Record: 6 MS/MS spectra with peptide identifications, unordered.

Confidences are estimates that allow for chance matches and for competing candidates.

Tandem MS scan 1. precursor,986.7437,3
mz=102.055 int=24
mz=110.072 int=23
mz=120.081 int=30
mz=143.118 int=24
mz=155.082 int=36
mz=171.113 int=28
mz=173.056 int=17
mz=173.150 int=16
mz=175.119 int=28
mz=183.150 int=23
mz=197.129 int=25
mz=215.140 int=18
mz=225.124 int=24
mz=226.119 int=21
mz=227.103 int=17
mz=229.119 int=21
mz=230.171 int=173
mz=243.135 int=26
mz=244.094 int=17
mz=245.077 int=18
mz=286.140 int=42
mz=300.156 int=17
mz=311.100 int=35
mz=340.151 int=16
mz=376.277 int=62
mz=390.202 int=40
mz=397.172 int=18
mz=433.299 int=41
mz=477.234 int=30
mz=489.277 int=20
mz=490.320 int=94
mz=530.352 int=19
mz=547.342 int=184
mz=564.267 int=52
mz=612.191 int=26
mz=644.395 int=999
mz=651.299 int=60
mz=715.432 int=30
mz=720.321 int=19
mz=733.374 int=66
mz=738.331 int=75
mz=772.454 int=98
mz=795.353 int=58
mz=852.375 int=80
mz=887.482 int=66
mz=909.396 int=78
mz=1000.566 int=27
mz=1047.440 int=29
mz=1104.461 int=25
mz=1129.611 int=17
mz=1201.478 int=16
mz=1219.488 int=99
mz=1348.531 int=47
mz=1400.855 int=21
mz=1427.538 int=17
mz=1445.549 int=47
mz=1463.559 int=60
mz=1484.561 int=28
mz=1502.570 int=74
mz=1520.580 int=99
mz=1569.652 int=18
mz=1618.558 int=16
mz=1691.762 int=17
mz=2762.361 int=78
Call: (tmt)-C(cam)SSSSGGGS(ph)S(ph)GDEDGLELDGAPGGGK(tmt)
Probability correct: 99%
Calculated monoisotopic mass: 2957.2041 Da | Species: Homo sapiens | Order not shown by the fragments: S9-L16
Annotated peaks: 102.055 [imm(E)], 143.118 [internal-GL-CO], 155.082 [internal-PG], 171.113 [internal-GL], 173.056 [internal-GD], 215.140 [internal-LE-CO], 225.124 [internal-LE-H2O], 226.119 [internal-GAP], 229.119 [internal-LD], 230.171 [cleaved tag], 243.135 [internal-LE], 244.094 [internal-DGA], 245.077 [internal-DE], 286.140 [internal-DGL], 300.156 [internal-GLE], 376.277 [y1], 390.202 [b1], 433.299 [y2], 477.234 [b2], 490.320 [y3], 547.342 [y4], 564.267 [b3], 644.395 [y5], 651.299 [b4], 715.432 [y6], 720.321 [b5-H2O], 738.331 [b5], 772.454 [y7], 795.353 [b6], 852.375 [b7], 887.482 [y8], 909.396 [b8], 1000.566 [y9], 1129.611 [y10], 1618.558 [b15-H3PO4]

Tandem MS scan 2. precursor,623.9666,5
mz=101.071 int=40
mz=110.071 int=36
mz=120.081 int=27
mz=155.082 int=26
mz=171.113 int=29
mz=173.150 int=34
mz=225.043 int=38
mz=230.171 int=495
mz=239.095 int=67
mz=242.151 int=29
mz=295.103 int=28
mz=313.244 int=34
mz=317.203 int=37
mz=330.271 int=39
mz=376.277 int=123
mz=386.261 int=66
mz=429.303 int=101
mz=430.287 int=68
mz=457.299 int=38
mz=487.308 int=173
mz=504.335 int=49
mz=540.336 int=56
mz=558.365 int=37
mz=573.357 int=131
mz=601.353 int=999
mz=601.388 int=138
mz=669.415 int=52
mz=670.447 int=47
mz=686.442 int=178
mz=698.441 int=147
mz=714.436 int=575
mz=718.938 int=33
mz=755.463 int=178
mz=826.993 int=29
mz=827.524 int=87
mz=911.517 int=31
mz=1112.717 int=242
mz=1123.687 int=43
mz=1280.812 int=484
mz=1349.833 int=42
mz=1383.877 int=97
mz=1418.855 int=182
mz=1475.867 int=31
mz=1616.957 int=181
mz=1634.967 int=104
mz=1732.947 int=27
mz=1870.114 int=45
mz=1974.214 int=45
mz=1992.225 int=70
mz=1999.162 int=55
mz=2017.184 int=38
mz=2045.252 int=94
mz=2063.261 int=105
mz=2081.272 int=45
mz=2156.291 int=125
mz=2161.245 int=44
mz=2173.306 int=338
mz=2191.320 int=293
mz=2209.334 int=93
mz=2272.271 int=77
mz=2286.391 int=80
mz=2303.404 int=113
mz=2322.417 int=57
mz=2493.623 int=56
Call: (tmt)-SLGNILQAK(tmt)PTSS(ph)PAK(tmt)GPPQK(tmt)
Probability correct: 90%
Runners-up: (tmt)-SLGNILQAK(tmt)PTS(ph)SPAK(tmt)GPPQK(tmt) (5%)
Too few site-determining ions to place the modification firmly.
Calculated monoisotopic mass: 3114.7978 Da | Species: Homo sapiens | Order not shown by the fragments: A8-K9, P10-S13, P14-A15
Annotated peaks, taking the likeliest candidate: 101.071 [imm(Q)], 155.082 [internal-GP], 171.113 [internal-LG], 230.171 [cleaved tag], 242.151 [internal-LQ], 317.203 [b1], 376.277 [y1], 429.303 [internal-AK(tmt)], 430.287 [b2], 487.308 [b3], 504.335 [y2], 573.357 [a4], 601.353 [b4], 601.388 [y3], 670.447 [internal-LQAK(tmt)], 686.442 [a5], 698.441 [y4], 714.436 [b5], 718.938 [y10-H3PO4²⁺], 755.463 [y5], 827.524 [b6], 1112.717 [y6], 1280.812 [y8], 1349.833 [y9-H3PO4], 1383.877 [b9], 1634.967 [y12-H3PO4], 1732.947 [y12], 1992.225 [y13-H3PO4], 2063.261 [y14-H3PO4], 2161.245 [y14], 2191.320 [y15-H3PO4], 2272.271 [y15-NH3]

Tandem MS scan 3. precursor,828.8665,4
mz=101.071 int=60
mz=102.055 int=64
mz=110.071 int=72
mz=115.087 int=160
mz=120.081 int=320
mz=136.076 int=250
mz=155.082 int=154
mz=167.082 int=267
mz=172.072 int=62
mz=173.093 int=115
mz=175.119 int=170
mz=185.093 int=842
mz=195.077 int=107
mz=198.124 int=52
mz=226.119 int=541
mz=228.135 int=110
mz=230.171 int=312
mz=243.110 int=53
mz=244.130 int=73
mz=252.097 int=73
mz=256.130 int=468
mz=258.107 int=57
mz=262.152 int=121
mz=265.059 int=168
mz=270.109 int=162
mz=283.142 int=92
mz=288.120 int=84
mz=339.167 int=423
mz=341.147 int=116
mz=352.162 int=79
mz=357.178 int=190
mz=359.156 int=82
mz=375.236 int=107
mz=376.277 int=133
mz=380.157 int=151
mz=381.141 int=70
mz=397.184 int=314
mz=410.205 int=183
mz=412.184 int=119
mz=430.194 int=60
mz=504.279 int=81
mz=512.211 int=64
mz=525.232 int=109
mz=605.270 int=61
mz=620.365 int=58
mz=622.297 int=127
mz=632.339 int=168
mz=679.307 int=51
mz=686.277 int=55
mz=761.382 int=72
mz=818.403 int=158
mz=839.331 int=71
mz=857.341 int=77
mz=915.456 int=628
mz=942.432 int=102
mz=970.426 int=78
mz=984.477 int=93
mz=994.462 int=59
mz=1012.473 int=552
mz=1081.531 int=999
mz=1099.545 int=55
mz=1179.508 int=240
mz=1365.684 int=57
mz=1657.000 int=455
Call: (ac)-AAATADPGAGNPQPGDSSGGGAGGGLPS(ph)PGEQELSR
Probability correct: 90%
Calculated monoisotopic mass: 3311.4328 Da | Species: Homo sapiens | Order not shown by the fragments: A1-A2, A5-L26, P27-S28
Annotated peaks: 101.071 [imm(Q)], 102.055 [imm(E)], 155.082 [internal-PG], 167.082 [b2-H2O], 172.072 [internal-GN], 173.093 [internal-AT], 175.119 [y1], 185.093 [b2], 198.124 [internal-PQ-CO], 226.119 [internal-PQ], 228.135 [a3], 243.110 [internal-AGN], 244.130 [y4-NH3²⁺], 256.130 [b3], 258.107 [internal-EQ], 262.152 [y2], 265.059 [internal-PS(ph)], 270.109 [internal-DPG], 283.142 [internal-QPG], 288.120 [internal-TAD], 339.167 [b4-H2O], 341.147 [internal-ADPG], 357.178 [b4], 359.156 [internal-ATAD], 375.236 [y3], 397.184 [internal-GNPQ], 410.205 [b5-H2O], 412.184 [internal-PGEQ], 504.279 [y4], 525.232 [b6-H2O], 632.339 [y5], 679.307 [b8-H2O], 761.382 [y6], 818.403 [y7], 915.456 [y8], 984.477 [y9-H3PO4], 1081.531 [y10-H3PO4], 1179.508 [y10], 1365.684 [y14-H3PO4]

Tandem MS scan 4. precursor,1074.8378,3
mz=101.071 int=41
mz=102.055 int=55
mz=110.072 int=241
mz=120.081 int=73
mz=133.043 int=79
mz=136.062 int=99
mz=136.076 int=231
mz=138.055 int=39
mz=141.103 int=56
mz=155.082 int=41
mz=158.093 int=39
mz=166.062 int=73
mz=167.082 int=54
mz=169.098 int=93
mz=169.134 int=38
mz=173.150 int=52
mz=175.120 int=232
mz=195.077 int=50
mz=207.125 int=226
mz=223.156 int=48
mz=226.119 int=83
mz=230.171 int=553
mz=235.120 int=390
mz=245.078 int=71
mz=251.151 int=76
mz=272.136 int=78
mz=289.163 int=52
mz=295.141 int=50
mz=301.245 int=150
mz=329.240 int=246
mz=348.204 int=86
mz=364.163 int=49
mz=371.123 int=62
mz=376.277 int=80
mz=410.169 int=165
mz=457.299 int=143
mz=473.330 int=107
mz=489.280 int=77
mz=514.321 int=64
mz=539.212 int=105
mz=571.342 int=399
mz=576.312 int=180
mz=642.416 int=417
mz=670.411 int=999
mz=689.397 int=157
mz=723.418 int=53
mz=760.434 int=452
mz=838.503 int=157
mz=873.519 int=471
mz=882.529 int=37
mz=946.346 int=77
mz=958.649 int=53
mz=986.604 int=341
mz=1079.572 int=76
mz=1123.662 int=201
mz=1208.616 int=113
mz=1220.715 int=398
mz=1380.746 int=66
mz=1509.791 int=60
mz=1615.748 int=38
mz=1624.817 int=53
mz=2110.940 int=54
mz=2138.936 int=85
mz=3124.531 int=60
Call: (tmt)-VQGGVPAGS(ph)DEYEDEC(cam)PHLIALSSLNR
Probability correct: 99%
Calculated monoisotopic mass: 3221.4903 Da | Species: Homo sapiens | Order not shown by the fragments: P6-A7, G8-E13, S24-L25
Annotated peaks: 101.071 [imm(Q)], 102.055 [imm(E)], 110.072 [imm(H)], 133.043 [imm(C(cam))], 136.076 [imm(Y)], 141.103 [internal-PA-CO], 158.093 [y1-NH3], 169.098 [internal-PA], 175.120 [y1], 207.125 [internal-PH-CO], 223.156 [internal-HL-CO], 226.119 [internal-PAG], 230.171 [cleaved tag], 235.120 [internal-PH], 245.078 [internal-DE], 251.151 [internal-HL], 272.136 [y2-NH3], 289.163 [y2], 301.245 [a1], 329.240 [b1], 348.204 [internal-PHL], 457.299 [b2], 489.280 [y4], 514.321 [b3], 571.342 [b4], 576.312 [y5], 642.416 [a5], 670.411 [b5], 689.397 [y6], 760.434 [y7], 838.503 [b7], 873.519 [y8], 986.604 [y9], 1079.572 [b10-H3PO4], 1123.662 [y10], 1208.616 [b11-H3PO4], 1220.715 [y11], 1380.746 [y12], 1509.791 [y13], 1615.748 [b14-H3PO4], 1624.817 [y14], 2138.936 [b18-H3PO4]

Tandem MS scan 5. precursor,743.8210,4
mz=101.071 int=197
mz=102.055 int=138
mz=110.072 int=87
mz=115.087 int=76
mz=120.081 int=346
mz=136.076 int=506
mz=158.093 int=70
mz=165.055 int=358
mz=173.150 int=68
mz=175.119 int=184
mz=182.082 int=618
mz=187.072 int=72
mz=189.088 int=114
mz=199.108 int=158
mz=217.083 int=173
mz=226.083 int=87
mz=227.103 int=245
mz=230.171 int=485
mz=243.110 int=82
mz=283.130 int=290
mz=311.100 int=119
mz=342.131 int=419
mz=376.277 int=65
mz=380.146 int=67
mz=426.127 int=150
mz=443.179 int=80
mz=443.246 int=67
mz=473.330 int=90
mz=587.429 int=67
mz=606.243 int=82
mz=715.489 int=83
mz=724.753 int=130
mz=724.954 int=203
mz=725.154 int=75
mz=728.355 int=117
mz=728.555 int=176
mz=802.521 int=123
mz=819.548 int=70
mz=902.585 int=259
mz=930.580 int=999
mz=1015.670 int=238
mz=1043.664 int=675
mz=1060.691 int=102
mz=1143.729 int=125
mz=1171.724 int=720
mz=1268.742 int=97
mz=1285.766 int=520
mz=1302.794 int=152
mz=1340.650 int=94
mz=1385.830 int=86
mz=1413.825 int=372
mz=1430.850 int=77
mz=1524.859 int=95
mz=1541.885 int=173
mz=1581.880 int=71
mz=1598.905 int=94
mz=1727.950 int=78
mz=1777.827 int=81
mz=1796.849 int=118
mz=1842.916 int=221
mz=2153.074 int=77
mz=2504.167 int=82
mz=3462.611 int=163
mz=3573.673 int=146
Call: (tmt)-K(tmt)QSQIQNQQGEDS(ph)GS(ph)DPEDTY
Probability correct: 95%
Calculated monoisotopic mass: 2971.2527 Da | Species: Homo sapiens | Order not shown by the fragments: D12-D19
Annotated peaks: 101.071 [imm(Q)], 102.055 [imm(E)], 136.076 [imm(Y)], 182.082 [y1], 187.072 [internal-GE], 189.088 [internal-DT-CO], 199.108 [internal-PE-CO], 217.083 [internal-DT], 227.103 [internal-PE], 230.171 [cleaved tag], 243.110 [internal-QN], 283.130 [y2], 342.131 [internal-DPE], 380.146 [y3-H2O], 443.179 [internal-PEDT], 587.429 [b1], 606.243 [y5-H2O], 715.489 [b2], 802.521 [b3], 902.585 [a4], 930.580 [b4], 1015.670 [a5], 1043.664 [b5], 1143.729 [a6], 1171.724 [b6], 1268.742 [b7-NH3], 1285.766 [b7], 1385.830 [a8], 1413.825 [b8], 1524.859 [b9-NH3], 1541.885 [b9], 1581.880 [b10-NH3], 1598.905 [b10], 1727.950 [b11]

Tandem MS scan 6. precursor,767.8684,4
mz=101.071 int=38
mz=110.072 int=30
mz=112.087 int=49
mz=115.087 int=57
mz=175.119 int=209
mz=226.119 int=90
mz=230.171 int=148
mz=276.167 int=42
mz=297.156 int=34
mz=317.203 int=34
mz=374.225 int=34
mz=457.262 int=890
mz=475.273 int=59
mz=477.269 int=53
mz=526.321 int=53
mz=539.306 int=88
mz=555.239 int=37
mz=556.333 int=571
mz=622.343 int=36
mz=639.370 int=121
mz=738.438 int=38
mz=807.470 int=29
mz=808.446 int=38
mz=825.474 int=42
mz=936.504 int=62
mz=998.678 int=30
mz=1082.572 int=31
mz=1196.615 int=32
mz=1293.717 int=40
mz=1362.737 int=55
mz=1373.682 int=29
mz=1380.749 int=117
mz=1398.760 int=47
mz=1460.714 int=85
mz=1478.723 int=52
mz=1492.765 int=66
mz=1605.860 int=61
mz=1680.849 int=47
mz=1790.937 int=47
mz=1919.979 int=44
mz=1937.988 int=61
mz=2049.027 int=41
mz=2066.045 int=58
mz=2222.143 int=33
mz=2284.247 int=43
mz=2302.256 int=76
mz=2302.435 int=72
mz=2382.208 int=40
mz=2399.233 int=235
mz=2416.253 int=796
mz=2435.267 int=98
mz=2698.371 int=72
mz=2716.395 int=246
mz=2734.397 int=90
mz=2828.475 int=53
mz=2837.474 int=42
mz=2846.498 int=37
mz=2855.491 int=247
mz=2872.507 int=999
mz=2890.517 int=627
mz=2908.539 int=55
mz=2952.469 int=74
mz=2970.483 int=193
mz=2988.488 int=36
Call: (tmt)-SGT(ph)PPRQGSITSPQANEQSVT(ph)PQRR
Probability correct: 98%
Calculated monoisotopic mass: 3067.4440 Da | Species: Homo sapiens | Order not shown by the fragments: P4-S12, P13-T21, P22-R24
Annotated peaks: 101.071 [imm(Q)], 112.087 [imm(R-NH3)], 175.119 [y1], 226.119 [internal-PQ], 230.171 [cleaved tag], 297.156 [internal-PQA], 317.203 [b1], 374.225 [b2], 457.262 [b3-H3PO4], 477.269 [y8-H3PO4²⁺], 539.306 [y4-NH3], 555.239 [b3], 556.333 [y4], 639.370 [y5-H3PO4], 738.438 [y6-H3PO4], 807.470 [b6-H3PO4], 825.474 [y7-H3PO4], 1082.572 [y9-H3PO4], 1196.615 [y10-H3PO4], 1293.717 [b11-H3PO4], 1373.682 [b11-H2O], 1380.749 [b12-H3PO4], 1460.714 [b12-H2O], 1478.723 [b12], 1492.765 [y13-H3PO4], 1605.860 [b14-H3PO4], 1680.849 [y15-H3PO4], 1790.937 [b16-H3PO4], 1919.979 [b17-H3PO4], 1937.988 [y18-H3PO4], 2066.045 [y19-H3PO4], 2222.143 [y20-H3PO4], 2416.253 [y22-H3PO4]

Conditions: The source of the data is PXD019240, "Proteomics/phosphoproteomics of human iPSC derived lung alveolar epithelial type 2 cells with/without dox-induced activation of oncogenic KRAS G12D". The biological material was derived from Homo sapiens. Digestion was done with trypsin. Data acquired on Q Exactive HF-X. Peaks come from MaxQuant's processed lists, in which most multiply charged fragments are given as 1+.